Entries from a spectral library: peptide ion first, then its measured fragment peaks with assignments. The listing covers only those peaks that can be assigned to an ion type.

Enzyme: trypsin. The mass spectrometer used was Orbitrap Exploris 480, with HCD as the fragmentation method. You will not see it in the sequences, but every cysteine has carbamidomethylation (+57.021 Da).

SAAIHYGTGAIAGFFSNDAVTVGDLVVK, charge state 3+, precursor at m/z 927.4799
110.0712	7	Imm-H
120.0805	100	Imm-F
129.1021	6	y1-H2O
130.0861	7	y1-NH3
147.1125	17	y1
230.0774	5	int ND
230.1137	6	b3
235.1082	5	int FS
246.1813	14	y2
301.1140	5	int NDA
317.1085	6	int SND
345.2493	10	y3
385.2072	6	int VGDL
388.1464	5	int SNDA
458.3332	10	y4
464.1776	7	int FSND
465.2235	8	b10²⁺
480.2542	11	b5
521.7697	6	b11²⁺
557.2872	5	b12²⁺
573.3600	5	y5
585.7982	6	b13²⁺
630.3810	40	y6
643.3186	14	b6
700.3432	8	b7
729.4486	20	y7
801.3871	5	b8
830.4963	63	y8
858.4117	7	b9
929.4465	45	b10
929.5652	30	y9
1000.6024	19	y10
1042.5298	35	b11
1113.5670	32	b12
1115.6316	16	y11
1170.5887	37	b13
1229.6715	14	y12
1299.6743	5	y13-NH3
1316.7054	33	y13
1463.7808	13	y14
Confidence: very strong, 99%

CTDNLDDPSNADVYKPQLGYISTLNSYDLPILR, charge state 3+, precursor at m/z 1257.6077
133.0428	39	a1
136.0755	22	Imm-Y
175.1187	35	y1
226.1184	32	int PQ
230.0767	17	int DN
234.0904	33	a2
244.0748	9	b2-H2O
262.0854	42	b2
288.2026	11	y2
292.1652	24	int YK
339.2019	20	int PQL
343.1606	10	int DNL
359.1010	18	b3-H2O
370.1712	9	int PSNA
377.1117	40	b3
396.2233	9	int PQLG
444.2080	9	int TDNL
458.1876	10	int DNLD
463.1598	17	a4
467.2967	8	int KPQL
474.1276	21	b4-NH3
485.1983	32	int PSNAD
491.1545	62	b4
498.3388	71	y4
559.2852	16	int PQLGY
576.2441	26	a5
584.2668	16	int PSNADV
587.2122	37	b5-NH3
604.2386	67	b5
611.4226	100	y5
672.3709	14	int PQLGYI
702.2404	14	b6-NH3
719.2661	27	b6
726.4504	19	y6
816.2817	9	b7-H2O
817.2686	17	b7-NH3
834.2930	36	b7
889.5140	13	y7
976.5465	18	y8
1032.0629	15	y18²⁺
1032.5636	21	y18²⁺+i
1090.5896	31	y9
1096.1102	13	y19²⁺
1096.6113	21	y19²⁺+i
1203.6749	11	y10
1304.7208	8	y11
1391.7531	12	y12
1469.2737	21	y26²⁺
1469.7719	57	y26²⁺+i
Confidence: very strong, 99%

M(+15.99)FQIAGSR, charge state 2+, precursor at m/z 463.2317
120.0806	16	Imm-F
129.0658	4	int AG
158.0931	4	y1-NH3
175.1187	18	y1
214.1549	5	int QI-CO
231.1122	9	b2-CH4SO
242.1500	4	int QI
245.1248	5	y2-NH3
248.1388	5	int FQ-CO
262.1519	5	y2
267.1161	74	a2
276.1345	4	int FQ
295.1109	22	b2
302.1451	10	y3-NH3
307.1736	8	y6-H2O²⁺
307.6664	4	y6-NH3²⁺
319.1722	32	y3
359.1711	18	b3-CH4SO
372.1975	3	y4-H2O
373.1822	9	y4-NH3
390.2090	94	y4
405.1585	3	b3-H2O
406.1407	3	b3-NH3
423.1691	30	b3
431.2320	24	p-CH4SO²⁺
454.7173	3	p-NH3²⁺
486.2652	3	y5-NH3
503.2930	99	y5
536.2532	3	b4
613.3418	12	y6-H2O
614.3254	31	y6-NH3
631.3514	100	y6
761.3950	3	y7-NH3
778.4199	33	y7
Confidence: very strong, 99%